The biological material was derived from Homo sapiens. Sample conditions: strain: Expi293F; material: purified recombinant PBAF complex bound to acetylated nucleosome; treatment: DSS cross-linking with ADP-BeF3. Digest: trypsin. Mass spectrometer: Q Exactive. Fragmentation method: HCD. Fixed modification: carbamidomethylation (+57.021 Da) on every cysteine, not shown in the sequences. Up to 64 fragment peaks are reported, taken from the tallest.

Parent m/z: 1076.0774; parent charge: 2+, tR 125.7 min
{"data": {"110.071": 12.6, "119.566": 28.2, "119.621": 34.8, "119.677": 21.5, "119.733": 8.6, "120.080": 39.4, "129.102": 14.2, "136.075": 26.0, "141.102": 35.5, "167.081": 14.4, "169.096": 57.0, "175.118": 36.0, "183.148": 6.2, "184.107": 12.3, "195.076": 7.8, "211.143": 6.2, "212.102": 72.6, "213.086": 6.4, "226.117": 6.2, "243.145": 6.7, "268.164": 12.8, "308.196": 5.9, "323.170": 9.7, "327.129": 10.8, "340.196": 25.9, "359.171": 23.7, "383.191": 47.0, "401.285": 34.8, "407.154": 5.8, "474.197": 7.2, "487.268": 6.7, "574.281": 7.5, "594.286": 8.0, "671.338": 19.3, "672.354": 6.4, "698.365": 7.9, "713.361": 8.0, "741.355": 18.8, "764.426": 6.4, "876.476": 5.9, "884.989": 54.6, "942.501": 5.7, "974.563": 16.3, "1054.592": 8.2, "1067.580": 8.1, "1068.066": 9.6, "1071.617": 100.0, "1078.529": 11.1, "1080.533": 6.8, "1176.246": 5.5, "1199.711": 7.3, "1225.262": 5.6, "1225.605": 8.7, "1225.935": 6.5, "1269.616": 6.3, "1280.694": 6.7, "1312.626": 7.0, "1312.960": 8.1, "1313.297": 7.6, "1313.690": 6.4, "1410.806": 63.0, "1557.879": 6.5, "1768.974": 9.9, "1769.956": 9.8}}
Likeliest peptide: PAVDPNFPNKPPLTFDIIR (99%)
Chemical formula: C101H155N25O27 | Precursor error: -5.7 ppm | Explained intensity: 72% | Cleavages seen: 11 of 18 | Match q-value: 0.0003 | Protein: Protein polybromo-1 (PBRM1, Q86U86) | Position in protein: 808-826 | Observed mass: 2150.140 Da | Peptide ends: one end was not made by the enzyme | Residues the ladder does not order: P1-A2, P5-N6, P8-N9, P12-L13, T14-D16
What each peak is: 120.08 = immonium F; 141.10 = a2; 169.10 = b2; 175.12 = y1; 183.15 = internal-PL-CO; 184.11 = internal-PN-CO; 211.14 = internal-PL; 212.10 = internal-PN; 213.09 = internal-DP; 243.15 = internal-NK; 268.16 = b3; 308.20 = internal-PPL; 327.13 = internal-DPN; 340.20 = internal-PNK; 359.17 = internal-PNF; 383.19 = b4; 401.29 = y3; 474.20 = internal-DPNF; 487.27 = internal-FPNK; 574.28 = internal-PLTFD; 594.29 = b6; 671.34 = internal-PPLTFD; 698.37 = internal-PNFPNK; 713.36 = a7; 741.36 = b7; 764.43 = y6; 876.48 = y15-NH3^2; 884.99 = y15^2; 942.50 = y16^2; 974.56 = y8; 1054.59 = y9-NH3; 1071.62 = y9; 1199.71 = y10; 1410.81 = y12; 1557.88 = y13; 1768.97 = y15